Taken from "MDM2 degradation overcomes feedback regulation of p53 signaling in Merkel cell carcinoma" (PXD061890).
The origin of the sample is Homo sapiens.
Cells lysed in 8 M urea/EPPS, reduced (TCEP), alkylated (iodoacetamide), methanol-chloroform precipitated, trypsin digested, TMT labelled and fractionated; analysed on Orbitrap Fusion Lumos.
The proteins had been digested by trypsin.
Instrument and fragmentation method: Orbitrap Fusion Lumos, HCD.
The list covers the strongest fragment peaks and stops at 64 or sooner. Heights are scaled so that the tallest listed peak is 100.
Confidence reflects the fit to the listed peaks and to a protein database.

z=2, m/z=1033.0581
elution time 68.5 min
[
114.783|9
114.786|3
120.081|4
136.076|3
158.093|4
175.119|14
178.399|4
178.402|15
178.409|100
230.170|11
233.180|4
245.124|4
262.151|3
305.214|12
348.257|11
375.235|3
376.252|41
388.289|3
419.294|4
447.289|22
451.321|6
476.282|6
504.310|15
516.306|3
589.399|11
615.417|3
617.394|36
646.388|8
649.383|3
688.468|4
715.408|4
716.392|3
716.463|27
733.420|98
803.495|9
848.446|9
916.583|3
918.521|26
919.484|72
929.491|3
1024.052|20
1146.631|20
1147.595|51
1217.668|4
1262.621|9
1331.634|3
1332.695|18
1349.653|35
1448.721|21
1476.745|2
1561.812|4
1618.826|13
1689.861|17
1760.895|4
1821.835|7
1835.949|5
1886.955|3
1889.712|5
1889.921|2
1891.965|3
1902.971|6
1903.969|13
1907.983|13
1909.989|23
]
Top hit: [+304.2071]-AAGLVSDLDADSGLTLSR [0.99]
PTMs: a TMTpro tag on the N-terminus | Elemental formula: C81[13C]7H150N22[15N]2O32 | Theoretical neutral mass: 2064.1024 Da | Matched intensity: 72% | Bonds covered: 16 of 17 | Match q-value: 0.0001 | Protein match: Threonine--tRNA ligase, mitochondrial (TARS2, Q9BW92) | Organism: Homo sapiens | Observed mass: 2064.102 Da
Fragment assignments:
158.093,y1-NH3
175.119,y1
245.124,y2-NH3
262.151,y2
305.214,cleaved tag
348.257,a1
375.235,y3
376.252,b1
419.294,a2
447.289,b2
476.282,y4
504.310,b3
589.399,a4
617.394,b4
646.388,y6
688.468,a5
715.408,y7-H2O
716.392,y7-NH3
716.463,b5
733.420,y7
803.495,b6
848.446,y8
918.521,b7
919.484,y9
1024.052,precursor-H2O++
1146.631,b9
1147.595,y11
1217.668,b10
1262.621,y12
1331.634,y13-H2O
1332.695,b11
1349.653,y13
1448.721,y14
1476.745,b13
1561.812,y15
1618.826,y16
1689.861,y17